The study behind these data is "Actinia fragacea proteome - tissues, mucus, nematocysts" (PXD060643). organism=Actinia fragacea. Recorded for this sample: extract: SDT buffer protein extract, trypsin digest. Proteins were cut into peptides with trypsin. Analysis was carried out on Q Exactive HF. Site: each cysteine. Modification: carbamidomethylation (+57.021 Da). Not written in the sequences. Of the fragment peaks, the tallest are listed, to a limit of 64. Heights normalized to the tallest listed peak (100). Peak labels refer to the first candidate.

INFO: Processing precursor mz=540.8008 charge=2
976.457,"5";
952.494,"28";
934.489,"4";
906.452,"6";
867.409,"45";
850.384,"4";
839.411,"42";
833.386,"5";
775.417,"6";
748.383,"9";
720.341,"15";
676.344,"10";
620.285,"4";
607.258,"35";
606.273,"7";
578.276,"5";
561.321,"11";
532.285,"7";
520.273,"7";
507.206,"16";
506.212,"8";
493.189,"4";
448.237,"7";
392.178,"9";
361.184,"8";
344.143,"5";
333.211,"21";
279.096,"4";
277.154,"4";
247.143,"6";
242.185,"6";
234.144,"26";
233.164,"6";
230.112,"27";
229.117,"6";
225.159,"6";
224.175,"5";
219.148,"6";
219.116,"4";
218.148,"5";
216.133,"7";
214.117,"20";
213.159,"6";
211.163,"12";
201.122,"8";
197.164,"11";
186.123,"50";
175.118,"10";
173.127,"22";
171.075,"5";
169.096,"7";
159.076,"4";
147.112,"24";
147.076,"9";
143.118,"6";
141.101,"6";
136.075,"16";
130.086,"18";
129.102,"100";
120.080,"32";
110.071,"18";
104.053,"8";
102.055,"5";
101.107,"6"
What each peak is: 147.112 [y1] | 234.144 [y2] | 333.211 [y3] | 448.237 [y4] | 561.321 [y5] | 676.344 [y6] | 839.411 [y7] | 952.494 [y8] | 242.185 [b2] | 520.273 [b4] | 748.383 [b6] | 934.489 [b8] | 129.102 [y1-H2O] | 130.086 [y1-NH3] | 216.133 [y2-H2O] | 224.175 [b2-H2O] | 225.159 [b2-NH3] | 101.107 [a1] | 532.285 [parent-NH3(2+)] | 344.143 [int(DID)] | 392.178 [int(LYD)] | 507.206 [int(YDID)] | 136.075 [immonium Y]
Candidate peptides:
  KLYDIDVSK (prob. 99%)
Modified residues: none
Chemical formula: C49H81N11O16
Bond coverage: 8 of 8
Source protein: 60S ribosomal protein L23a-like (LOC116287309, A0A6P8H086)
Location: 116-124
Neutral mass: 1079.587 Da